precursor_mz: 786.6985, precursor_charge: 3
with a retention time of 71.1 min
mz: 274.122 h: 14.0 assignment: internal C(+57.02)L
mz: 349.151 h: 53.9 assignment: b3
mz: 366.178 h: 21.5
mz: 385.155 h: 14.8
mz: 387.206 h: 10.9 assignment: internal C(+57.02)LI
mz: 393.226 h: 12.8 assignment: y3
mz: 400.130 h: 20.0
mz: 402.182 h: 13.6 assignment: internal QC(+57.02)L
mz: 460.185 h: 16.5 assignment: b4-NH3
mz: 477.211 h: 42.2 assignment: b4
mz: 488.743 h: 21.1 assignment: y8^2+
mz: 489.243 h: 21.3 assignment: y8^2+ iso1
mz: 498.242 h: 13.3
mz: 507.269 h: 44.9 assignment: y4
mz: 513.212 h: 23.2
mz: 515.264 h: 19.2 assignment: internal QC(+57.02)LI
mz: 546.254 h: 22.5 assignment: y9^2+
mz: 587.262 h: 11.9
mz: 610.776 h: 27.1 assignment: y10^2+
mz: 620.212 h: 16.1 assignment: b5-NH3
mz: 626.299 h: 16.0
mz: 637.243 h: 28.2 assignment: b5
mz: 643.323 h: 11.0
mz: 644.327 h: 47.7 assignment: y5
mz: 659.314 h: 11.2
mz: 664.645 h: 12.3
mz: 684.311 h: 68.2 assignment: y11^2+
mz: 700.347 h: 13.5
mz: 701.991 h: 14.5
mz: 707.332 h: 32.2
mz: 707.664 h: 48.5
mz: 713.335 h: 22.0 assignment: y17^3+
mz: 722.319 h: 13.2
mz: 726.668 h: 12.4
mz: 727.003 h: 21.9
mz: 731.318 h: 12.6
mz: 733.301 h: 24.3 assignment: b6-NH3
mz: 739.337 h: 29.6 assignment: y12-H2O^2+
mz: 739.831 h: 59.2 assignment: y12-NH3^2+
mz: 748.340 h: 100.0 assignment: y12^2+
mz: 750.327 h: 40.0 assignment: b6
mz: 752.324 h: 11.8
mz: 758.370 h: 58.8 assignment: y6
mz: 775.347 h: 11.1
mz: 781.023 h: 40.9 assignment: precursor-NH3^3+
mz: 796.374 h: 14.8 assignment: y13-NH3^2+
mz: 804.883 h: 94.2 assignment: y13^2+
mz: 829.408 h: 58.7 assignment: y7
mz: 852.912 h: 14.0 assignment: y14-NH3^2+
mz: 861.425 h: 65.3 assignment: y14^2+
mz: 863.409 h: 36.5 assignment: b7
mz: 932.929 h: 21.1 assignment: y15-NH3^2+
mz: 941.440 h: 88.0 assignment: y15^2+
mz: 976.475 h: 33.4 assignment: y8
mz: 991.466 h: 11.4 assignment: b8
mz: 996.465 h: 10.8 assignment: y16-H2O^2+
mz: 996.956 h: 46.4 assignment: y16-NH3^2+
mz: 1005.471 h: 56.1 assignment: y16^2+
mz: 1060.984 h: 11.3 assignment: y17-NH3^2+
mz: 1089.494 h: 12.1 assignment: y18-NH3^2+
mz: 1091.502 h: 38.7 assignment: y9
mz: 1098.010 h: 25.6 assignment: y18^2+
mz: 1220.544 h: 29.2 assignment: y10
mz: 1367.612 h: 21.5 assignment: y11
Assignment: YGQQC(+57.02)LIQFEDFANHNAFR, 99%
PTMs: carbamidomethylation on C5 | Calculated monoisotopic mass: 2357.0647 Da | Bonds covered: 16 of 18 | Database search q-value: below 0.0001

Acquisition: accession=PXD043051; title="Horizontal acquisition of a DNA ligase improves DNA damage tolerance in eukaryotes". Species: Adineta vaga. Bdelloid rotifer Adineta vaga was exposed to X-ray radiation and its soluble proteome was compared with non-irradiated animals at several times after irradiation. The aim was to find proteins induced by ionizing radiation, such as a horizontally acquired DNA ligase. The sample: material: whole animal soluble protein extract. Protease used: trypsin. Acquisition instrument: timsTOF Pro.